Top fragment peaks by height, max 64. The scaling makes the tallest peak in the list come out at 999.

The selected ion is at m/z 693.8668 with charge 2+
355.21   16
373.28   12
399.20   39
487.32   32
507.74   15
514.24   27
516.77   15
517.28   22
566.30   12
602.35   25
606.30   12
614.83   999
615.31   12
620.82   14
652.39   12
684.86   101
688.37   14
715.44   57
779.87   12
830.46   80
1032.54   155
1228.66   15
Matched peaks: 373.28 y3, 487.32 y4, 602.35 y5, 715.44 y6, 830.46 y7, 1032.54 y8, 516.77 y8 2+, 566.30 y9 2+, 1228.66 y10, 614.83 y10 2+, 684.86 p-H2O 2+, 399.20 internal PVW(ox)
Proposed peptide: GTPVW(ox)DLDNILK
ID confidence: 90%
Close rivals: none
Formula: C63H99N15O20
Theoretical neutral mass: 1385.7191 Da
Error: -0.0 ppm
Bonds covered: 8 of 11
Source protein: Sulfhydryl oxidase (QSOX1, F1MM32)
Taxon: Bos taurus

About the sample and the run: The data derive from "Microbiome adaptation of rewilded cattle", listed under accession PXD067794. Species of origin: Bos taurus. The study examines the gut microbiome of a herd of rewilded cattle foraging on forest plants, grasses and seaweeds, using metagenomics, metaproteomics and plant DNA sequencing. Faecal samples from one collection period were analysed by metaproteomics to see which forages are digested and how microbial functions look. Sample details: material: feces; setting: rewilded free-ranging herd, forest and coastal foraging; extract: microbial cell protein, in-gel tryptic digest. Peptides were generated by digestion with trypsin. Instrument: timsTOF Pro.